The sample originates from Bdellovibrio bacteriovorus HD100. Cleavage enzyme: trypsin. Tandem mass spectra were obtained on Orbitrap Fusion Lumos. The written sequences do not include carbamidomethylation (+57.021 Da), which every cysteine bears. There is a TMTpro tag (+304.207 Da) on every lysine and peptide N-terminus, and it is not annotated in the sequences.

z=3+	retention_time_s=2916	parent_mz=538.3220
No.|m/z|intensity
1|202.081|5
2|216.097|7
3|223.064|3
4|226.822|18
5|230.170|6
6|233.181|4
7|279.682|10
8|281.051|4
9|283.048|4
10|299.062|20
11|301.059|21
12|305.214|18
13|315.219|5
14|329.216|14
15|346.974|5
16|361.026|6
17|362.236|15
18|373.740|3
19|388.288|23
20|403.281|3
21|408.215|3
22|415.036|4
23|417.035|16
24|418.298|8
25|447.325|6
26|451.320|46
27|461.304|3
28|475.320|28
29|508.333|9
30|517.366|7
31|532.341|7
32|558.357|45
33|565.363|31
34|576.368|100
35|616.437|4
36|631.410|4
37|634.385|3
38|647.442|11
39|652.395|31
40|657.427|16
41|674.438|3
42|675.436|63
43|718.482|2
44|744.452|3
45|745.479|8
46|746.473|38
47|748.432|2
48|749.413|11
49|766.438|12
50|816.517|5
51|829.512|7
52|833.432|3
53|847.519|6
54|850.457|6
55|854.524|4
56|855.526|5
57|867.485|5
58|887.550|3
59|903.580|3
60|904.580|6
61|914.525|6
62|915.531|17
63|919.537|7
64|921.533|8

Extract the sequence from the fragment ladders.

Precursor m/z = 538.3220, charge = 3+, neutral mass = 1611.944 Da.

Reading from the C-terminal end, the y series starts at water plus a proton (19.018):
y1 451.320: +432.302 = K(+304.21)
y2 565.363: +114.043 = N
y3 652.395: +87.032 = S
y4 766.438: +114.043 = N
y5 867.485: +101.047 = T
Beyond the last y ion, up to the whole peptide (MH+): 745.47 = a gap of unknown composition

b fragments, read from the N-terminus, starting with one proton (1.007):
b1 362.236: +361.229 = G with the terminal +304.21
b2 475.320: +113.084 = L/I
b3 576.368: +101.048 = T
b4 675.436: +99.068 = V
b5 746.473: +71.037 = A
b6 847.519: +101.046 = T

GITVATNSNK, calculated mass 1611.944 Da, is the peptide that was matched. Note that the steps do not separate L from I.

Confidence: near certain, 99%
Ion assignments: y1 at 451.320, y2 at 565.363, y3 at 652.395, y4 at 766.438, y5 at 867.485, b1 at 362.236, b2 at 475.320, b3 at 576.368, b4 at 675.436, b5 at 746.473, b6 at 847.519, y3-18 at 634.385, y4-18 at 748.432, y4-17 at 749.413, y5-17 at 850.457, b3-18 at 558.357, b4-18 at 657.427, b6-18 at 829.512, a2 at 447.325, a4 at 647.442, a5 at 718.482, internal NS at 202.081, internal TN at 216.097, tag ion at 305.214